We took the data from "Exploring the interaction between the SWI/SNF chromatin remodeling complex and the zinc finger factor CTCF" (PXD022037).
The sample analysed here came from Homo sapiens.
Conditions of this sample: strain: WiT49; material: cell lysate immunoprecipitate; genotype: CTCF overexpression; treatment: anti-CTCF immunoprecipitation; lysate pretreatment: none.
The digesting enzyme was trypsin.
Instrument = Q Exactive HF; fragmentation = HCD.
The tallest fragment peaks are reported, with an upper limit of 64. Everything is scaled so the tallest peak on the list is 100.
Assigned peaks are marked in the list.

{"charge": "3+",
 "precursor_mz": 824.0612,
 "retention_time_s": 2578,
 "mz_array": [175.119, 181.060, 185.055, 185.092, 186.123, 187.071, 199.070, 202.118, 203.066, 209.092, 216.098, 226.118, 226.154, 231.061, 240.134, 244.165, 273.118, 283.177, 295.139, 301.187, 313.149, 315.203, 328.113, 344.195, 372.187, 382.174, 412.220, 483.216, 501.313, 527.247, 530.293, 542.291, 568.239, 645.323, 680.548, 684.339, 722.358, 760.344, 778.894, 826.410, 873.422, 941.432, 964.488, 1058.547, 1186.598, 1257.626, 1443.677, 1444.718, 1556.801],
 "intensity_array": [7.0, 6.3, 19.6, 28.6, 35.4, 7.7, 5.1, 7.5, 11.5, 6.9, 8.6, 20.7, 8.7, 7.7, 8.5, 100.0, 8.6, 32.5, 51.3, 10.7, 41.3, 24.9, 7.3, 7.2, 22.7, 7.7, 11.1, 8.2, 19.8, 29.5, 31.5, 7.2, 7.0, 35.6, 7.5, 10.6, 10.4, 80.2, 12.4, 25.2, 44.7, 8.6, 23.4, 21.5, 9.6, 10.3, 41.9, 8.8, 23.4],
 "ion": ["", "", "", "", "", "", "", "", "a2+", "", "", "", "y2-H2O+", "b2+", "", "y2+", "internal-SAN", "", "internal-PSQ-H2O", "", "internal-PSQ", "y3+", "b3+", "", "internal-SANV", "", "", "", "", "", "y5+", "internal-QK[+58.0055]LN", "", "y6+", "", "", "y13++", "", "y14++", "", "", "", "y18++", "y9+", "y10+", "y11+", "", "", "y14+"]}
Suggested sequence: DDPSQSANVLGEAQK[+58.0055]LNDSQAPK - 70%; or none of these - 30%